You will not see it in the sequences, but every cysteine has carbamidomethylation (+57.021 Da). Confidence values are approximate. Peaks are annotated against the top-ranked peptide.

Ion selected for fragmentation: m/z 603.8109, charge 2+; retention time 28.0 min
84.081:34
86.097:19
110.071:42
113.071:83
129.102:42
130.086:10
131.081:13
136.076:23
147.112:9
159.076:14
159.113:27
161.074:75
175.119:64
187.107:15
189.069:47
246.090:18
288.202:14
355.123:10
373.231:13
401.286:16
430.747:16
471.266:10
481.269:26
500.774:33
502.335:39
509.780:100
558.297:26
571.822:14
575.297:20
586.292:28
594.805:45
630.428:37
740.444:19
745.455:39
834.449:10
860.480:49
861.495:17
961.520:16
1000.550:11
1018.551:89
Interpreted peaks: 84.081 is immonium K-NH3, 86.097 is immonium L/I, 131.081 is internal-GT-CO, 159.076 is internal-GT, 161.074 is a2, 175.119 is y1, 189.069 is b2, 246.090 is b3, 288.202 is y2, 373.231 is y6++, 401.286 is y3, 430.747 is y7++, 481.269 is y8++, 500.774 is y9-H2O++, 502.335 is y4, 509.780 is y9++, 575.297 is y10++, 594.805 is precursor-H2O++, 630.428 is y5, 745.455 is y6, 860.480 is y7, 1018.551 is y9
Candidate peptides:
1. GMGTDDKTLIR - 0.99
Calculated monoisotopic mass: 1205.6074 Da; Precursor mass error: -0.1 ppm; Order taken from the database: none

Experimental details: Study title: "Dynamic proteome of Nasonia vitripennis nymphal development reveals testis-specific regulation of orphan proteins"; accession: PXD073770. Source organism: Nasonia vitripennis. Proteins were cut into peptides with trypsin. What were the spectra measured on? Q Exactive HF.